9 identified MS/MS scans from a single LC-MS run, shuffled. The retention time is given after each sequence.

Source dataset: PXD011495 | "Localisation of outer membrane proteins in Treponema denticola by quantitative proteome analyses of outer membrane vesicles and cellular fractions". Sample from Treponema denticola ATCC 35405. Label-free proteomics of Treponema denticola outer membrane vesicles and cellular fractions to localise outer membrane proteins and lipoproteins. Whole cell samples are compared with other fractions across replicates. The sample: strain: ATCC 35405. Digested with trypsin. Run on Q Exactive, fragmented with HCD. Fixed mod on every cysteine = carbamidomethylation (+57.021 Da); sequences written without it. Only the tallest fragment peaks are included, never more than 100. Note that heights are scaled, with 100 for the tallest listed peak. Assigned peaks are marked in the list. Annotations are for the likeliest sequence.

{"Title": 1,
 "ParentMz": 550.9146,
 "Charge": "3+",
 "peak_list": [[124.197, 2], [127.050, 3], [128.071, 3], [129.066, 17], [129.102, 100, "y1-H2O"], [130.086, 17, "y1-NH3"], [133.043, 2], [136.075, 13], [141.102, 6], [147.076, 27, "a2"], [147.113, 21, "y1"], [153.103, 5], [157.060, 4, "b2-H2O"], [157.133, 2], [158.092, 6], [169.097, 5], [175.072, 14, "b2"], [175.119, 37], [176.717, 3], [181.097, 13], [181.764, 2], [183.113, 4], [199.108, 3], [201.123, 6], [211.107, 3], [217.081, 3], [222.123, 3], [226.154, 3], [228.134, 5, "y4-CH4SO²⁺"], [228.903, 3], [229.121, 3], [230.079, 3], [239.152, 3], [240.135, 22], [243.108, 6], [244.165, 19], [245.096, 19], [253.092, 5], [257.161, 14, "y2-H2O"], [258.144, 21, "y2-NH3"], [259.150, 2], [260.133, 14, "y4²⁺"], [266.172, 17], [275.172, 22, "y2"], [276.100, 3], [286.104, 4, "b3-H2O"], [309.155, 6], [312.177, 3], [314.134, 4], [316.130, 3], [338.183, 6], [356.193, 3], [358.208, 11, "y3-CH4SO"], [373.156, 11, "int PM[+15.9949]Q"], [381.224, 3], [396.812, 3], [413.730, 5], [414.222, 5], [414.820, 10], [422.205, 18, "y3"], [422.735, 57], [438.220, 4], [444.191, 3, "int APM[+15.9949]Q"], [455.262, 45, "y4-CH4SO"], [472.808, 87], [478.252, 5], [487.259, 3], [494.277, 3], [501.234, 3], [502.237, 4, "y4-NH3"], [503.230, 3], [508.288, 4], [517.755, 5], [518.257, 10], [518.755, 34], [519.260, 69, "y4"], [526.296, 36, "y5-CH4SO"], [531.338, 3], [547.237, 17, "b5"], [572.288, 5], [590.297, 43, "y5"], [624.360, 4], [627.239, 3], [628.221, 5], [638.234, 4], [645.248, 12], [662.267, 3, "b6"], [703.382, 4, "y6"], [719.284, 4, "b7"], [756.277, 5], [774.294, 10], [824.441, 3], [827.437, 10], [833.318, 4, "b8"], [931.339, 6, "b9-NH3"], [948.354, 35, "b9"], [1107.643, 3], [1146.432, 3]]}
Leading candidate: SSEKDDGNDIAPM[+15.9949]QK - almost certain, 99%
tR = 21.3 min

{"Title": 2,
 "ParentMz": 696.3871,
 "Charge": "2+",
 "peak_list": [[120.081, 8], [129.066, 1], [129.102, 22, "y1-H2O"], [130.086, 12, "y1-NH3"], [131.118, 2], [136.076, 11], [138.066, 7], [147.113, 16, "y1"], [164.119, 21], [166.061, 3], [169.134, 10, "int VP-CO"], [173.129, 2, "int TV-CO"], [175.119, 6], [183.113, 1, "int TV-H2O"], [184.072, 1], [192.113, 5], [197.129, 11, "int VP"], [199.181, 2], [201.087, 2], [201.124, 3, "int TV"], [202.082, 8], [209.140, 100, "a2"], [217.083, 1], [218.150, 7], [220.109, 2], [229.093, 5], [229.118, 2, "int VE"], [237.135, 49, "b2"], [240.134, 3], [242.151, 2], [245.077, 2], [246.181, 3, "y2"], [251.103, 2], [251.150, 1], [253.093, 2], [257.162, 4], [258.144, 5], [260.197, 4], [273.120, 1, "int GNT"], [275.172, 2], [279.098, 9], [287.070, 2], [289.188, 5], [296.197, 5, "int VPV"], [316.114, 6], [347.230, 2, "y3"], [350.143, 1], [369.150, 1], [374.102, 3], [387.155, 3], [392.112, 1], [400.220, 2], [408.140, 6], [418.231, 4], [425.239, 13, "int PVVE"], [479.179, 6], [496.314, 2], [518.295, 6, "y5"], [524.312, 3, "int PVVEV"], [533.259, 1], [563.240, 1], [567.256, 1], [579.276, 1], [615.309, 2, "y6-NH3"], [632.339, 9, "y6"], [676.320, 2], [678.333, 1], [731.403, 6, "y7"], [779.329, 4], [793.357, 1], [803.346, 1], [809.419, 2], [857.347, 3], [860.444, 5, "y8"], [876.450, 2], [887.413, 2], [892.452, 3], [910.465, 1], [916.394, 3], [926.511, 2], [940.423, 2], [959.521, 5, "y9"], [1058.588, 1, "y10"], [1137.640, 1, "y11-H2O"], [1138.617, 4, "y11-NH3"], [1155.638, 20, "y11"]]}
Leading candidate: HVPVVEVNGNTVK - almost certain, 99%
tR = 40.1 min

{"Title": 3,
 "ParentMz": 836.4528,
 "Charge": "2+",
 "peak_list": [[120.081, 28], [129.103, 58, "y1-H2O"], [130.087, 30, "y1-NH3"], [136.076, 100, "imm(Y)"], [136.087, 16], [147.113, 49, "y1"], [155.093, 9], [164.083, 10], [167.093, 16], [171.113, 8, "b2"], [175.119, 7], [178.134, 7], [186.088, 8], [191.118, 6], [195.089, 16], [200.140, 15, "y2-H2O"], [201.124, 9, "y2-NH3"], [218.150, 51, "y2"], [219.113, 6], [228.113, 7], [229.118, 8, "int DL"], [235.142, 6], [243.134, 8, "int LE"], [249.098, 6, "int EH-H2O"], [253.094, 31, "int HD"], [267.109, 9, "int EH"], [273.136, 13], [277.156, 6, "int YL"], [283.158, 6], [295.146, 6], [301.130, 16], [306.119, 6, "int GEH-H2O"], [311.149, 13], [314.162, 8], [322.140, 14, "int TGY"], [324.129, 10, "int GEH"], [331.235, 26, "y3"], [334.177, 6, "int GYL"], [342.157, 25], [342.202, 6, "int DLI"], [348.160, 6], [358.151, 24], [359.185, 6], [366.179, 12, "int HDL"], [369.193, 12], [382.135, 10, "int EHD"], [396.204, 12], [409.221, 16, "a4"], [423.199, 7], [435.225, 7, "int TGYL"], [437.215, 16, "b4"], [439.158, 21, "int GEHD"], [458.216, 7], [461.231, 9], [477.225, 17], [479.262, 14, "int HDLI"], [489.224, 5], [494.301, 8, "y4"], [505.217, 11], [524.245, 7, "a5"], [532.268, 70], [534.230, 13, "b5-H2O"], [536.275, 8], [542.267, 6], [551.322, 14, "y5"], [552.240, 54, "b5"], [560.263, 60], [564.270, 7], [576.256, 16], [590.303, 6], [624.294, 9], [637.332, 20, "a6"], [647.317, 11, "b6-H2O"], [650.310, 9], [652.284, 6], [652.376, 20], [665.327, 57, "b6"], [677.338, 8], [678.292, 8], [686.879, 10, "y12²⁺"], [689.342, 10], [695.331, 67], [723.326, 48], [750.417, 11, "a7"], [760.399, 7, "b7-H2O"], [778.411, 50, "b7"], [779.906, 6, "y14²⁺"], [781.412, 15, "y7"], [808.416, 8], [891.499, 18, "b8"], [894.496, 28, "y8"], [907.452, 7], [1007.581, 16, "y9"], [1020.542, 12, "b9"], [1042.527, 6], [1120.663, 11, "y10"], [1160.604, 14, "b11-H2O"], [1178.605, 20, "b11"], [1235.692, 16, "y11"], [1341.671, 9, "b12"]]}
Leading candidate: IGEHDLILETGYLAK - almost certain, 99%
tR = 69.8 min

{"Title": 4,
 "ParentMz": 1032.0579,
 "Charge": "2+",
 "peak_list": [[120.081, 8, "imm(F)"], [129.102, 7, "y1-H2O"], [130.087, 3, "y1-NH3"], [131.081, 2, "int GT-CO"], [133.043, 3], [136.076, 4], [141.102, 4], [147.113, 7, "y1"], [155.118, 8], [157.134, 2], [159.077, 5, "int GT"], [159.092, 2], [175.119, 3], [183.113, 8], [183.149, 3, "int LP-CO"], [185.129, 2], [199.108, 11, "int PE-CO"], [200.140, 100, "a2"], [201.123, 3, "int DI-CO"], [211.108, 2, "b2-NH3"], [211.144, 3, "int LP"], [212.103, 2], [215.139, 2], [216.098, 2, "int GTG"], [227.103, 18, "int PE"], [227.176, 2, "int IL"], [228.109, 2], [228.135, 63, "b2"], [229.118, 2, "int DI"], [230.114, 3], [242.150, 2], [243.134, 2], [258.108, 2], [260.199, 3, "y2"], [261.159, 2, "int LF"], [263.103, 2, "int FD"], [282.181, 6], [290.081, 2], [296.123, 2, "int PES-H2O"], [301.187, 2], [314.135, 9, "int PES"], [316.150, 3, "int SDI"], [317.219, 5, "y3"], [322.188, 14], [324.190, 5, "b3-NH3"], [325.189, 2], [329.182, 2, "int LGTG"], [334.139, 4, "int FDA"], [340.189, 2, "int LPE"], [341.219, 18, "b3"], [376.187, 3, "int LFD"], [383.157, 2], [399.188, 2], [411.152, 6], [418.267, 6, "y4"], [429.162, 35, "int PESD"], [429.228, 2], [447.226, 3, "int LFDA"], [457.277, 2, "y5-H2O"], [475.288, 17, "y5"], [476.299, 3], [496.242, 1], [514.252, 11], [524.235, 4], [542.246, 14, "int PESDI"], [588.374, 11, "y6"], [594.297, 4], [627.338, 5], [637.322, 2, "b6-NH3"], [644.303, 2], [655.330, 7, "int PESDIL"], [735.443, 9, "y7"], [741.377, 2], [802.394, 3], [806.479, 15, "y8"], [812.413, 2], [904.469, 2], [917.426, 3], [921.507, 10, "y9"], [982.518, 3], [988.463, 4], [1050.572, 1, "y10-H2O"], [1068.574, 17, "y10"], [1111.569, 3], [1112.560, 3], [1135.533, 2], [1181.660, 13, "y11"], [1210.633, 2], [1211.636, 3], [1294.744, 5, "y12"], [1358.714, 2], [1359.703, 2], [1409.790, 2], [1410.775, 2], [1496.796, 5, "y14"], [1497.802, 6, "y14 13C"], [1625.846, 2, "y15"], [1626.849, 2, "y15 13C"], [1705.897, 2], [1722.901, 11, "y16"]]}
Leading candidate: NILPESDILFDAFLGTGLK - almost certain, 99%
tR = 82.6 min

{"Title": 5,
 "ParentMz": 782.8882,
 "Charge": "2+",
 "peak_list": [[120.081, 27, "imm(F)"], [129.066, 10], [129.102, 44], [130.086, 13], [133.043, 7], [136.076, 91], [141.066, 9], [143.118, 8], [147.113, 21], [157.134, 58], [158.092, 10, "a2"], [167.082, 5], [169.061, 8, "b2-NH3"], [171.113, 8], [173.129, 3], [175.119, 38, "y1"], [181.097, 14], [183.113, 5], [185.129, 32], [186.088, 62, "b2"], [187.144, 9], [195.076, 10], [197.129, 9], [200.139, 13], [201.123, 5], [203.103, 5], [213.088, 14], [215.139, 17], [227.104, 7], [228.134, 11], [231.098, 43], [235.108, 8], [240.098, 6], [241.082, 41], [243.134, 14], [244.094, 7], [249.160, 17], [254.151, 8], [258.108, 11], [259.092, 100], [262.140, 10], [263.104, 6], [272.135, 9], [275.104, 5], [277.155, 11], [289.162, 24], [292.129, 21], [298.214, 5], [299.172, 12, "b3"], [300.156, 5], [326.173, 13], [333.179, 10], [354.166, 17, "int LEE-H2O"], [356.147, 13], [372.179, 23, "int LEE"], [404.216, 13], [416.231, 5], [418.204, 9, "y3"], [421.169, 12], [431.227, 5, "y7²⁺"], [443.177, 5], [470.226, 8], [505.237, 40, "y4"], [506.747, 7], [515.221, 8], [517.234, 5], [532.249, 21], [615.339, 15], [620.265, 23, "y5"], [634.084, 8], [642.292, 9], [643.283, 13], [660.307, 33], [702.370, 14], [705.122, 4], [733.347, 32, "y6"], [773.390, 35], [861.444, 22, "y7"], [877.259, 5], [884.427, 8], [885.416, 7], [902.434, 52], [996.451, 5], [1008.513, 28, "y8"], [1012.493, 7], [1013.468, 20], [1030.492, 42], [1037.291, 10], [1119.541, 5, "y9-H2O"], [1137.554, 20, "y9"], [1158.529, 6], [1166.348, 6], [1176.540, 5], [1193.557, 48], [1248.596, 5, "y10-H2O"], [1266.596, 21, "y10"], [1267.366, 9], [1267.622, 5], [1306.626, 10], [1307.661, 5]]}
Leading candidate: ANLEEFKLDSNER - almost certain, 98%
tR = 50.0 min

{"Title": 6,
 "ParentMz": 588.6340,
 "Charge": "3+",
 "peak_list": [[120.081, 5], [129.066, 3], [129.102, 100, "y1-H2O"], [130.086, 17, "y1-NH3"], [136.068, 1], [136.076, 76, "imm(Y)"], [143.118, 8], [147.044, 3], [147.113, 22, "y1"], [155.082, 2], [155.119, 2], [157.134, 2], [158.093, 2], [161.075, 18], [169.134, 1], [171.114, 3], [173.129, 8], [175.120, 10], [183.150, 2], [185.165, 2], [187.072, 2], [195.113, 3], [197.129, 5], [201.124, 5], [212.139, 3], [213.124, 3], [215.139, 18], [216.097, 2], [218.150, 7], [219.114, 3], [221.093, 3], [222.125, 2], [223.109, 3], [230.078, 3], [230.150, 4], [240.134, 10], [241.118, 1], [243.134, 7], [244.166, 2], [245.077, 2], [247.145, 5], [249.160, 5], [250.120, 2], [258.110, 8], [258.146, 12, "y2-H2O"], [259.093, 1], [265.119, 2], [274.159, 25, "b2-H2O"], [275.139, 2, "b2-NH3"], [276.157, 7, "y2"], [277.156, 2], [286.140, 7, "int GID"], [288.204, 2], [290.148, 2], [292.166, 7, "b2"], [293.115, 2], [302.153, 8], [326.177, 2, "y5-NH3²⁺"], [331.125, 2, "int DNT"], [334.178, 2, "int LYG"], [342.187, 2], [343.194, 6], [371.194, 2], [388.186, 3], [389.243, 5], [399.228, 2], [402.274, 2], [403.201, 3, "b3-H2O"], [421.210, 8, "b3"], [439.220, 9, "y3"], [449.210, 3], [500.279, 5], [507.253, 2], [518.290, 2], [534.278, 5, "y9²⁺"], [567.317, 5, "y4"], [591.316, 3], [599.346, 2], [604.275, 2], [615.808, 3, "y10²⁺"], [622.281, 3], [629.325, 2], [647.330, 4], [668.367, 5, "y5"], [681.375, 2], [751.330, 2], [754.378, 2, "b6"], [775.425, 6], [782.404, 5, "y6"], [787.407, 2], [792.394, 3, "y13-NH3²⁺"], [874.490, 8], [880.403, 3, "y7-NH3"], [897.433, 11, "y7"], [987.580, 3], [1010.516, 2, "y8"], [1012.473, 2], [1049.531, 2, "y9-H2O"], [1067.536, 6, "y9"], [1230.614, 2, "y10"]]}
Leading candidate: YKELYGIDNTKYEK - almost certain, 99%
tR = 40.5 min

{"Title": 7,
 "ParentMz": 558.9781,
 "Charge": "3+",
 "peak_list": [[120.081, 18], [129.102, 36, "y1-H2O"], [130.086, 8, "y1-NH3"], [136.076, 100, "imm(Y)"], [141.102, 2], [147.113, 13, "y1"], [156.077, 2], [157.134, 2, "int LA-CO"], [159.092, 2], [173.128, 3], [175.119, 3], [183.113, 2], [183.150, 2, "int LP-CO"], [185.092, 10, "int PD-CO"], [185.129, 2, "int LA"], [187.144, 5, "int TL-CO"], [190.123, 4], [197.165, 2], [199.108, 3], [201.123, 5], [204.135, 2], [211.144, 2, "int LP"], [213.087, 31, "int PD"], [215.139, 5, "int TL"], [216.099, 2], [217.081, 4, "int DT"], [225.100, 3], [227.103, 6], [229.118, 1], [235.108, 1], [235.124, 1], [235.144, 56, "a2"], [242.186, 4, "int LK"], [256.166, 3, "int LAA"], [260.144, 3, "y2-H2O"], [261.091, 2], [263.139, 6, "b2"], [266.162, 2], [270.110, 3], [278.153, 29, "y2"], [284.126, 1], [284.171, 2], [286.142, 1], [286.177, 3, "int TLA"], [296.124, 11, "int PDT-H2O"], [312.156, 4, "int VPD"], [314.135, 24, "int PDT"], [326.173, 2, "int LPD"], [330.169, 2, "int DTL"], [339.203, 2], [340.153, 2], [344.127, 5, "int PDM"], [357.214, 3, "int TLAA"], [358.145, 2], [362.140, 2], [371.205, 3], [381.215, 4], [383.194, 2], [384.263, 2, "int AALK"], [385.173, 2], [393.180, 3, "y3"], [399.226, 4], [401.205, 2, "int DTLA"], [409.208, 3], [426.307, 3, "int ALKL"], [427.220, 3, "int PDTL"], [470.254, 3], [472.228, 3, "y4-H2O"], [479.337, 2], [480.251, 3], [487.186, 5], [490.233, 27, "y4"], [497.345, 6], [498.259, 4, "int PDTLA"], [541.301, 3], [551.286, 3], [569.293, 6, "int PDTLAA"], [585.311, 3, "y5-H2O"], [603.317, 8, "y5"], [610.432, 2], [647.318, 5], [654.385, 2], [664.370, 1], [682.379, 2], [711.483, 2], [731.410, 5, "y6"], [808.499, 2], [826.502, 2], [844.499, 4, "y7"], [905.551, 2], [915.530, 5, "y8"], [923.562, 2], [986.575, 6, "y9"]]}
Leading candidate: YVPDTLAALKLPDMK - almost certain, 99%
tR = 75.8 min

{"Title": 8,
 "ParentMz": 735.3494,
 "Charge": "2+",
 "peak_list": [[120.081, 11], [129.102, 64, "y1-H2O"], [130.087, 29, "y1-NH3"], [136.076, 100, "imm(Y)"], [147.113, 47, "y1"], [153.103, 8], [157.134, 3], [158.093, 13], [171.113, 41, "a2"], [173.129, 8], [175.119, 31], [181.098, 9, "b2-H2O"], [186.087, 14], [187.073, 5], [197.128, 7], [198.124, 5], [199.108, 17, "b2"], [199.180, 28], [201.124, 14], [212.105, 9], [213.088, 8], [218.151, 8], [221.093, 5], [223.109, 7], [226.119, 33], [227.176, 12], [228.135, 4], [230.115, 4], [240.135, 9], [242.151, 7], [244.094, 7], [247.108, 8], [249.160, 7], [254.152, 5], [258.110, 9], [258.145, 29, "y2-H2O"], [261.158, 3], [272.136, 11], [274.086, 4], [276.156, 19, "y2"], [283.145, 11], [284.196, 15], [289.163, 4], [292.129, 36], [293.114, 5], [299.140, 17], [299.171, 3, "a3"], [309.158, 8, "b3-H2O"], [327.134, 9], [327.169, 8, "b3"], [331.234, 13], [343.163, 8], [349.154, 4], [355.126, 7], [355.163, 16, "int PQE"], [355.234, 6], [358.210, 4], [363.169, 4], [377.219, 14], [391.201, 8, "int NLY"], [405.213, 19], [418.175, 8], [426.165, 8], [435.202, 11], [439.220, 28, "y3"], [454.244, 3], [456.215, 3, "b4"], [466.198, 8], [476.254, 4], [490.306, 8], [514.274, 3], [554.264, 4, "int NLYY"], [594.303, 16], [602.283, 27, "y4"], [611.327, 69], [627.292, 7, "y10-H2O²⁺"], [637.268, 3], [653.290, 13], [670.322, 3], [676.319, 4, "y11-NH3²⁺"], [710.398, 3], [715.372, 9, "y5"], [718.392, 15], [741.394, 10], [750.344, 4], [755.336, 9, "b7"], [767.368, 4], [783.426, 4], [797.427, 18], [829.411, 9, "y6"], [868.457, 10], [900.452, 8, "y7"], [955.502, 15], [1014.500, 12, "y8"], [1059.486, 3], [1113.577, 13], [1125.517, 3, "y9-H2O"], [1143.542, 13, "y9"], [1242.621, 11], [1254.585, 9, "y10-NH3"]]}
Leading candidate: TPQENANLYYEK - almost certain, 99%
tR = 38.6 min

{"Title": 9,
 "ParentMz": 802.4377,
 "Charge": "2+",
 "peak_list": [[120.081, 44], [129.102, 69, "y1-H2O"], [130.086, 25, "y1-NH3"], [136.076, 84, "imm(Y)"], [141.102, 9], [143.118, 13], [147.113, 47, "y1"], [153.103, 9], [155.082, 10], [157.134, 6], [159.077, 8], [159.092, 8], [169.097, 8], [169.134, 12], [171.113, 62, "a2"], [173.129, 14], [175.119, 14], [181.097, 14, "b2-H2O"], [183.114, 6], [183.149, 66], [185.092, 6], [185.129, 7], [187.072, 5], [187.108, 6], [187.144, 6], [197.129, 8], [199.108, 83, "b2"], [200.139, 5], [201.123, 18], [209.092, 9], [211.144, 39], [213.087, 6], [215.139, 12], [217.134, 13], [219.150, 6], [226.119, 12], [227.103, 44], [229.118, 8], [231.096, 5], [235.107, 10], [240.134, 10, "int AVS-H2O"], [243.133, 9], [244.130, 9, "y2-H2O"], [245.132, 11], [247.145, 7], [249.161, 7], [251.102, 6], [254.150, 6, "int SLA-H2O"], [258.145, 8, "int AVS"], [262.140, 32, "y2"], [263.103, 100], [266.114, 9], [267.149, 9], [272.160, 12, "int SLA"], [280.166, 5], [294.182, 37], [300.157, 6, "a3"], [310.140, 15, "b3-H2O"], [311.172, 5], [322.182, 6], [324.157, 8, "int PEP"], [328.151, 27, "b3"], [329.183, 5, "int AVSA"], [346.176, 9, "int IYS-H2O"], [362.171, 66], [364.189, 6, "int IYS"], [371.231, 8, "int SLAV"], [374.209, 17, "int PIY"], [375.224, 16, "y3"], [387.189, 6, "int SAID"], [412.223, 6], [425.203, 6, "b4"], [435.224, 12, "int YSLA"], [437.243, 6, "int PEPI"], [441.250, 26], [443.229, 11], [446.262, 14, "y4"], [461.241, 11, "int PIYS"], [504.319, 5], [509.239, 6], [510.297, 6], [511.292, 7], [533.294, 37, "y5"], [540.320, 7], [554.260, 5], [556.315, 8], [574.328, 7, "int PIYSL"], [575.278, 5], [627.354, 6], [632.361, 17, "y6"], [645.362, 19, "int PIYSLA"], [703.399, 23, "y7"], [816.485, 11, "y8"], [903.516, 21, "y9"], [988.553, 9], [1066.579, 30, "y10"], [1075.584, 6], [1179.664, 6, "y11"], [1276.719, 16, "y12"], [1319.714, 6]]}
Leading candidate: TPEPIYSLAVSAIDK - almost certain, 99%
tR = 77.2 min